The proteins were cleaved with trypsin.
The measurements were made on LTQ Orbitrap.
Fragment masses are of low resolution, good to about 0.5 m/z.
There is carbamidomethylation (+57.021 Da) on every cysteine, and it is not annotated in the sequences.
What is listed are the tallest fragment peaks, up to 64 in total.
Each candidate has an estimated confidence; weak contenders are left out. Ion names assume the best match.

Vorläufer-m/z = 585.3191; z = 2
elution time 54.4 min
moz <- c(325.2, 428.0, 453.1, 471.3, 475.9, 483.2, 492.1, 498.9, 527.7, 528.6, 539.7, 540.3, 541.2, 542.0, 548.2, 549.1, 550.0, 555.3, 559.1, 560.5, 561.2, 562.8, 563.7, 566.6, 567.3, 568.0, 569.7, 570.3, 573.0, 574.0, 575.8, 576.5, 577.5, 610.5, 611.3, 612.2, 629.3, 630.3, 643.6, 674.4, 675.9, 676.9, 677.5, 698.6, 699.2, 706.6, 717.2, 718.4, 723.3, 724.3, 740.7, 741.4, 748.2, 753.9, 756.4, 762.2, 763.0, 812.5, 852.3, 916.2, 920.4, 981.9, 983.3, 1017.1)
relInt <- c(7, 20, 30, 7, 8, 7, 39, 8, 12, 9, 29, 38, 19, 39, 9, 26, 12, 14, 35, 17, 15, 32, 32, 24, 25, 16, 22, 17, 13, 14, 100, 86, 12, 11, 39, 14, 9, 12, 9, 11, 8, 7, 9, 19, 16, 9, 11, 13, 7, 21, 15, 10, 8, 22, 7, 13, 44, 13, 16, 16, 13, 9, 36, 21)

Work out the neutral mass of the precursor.
M = (m/z − 1.00728) × 2 = 1168.624 Da.

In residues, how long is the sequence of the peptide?
Residues: 12.

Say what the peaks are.
y3 325.2, y4 453.1, y5 540.3, y6 611.3, y7 724.3, y9 852.3, y10 983.3, y10 2+ 492.1, y11 2+ 542.0, b6 559.1, b7 630.3, b8 717.2, b10 916.2, y10-H2O 2+ 483.2, b5-H2O 428.0, b8-H2O 699.2

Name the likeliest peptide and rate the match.
SVMGALASQATK[Label:13C(6)] - 99%

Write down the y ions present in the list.
y3, y4, y5, y6, y7, y9, y10 and y11.

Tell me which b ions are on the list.
b6, b7, b8 and b10.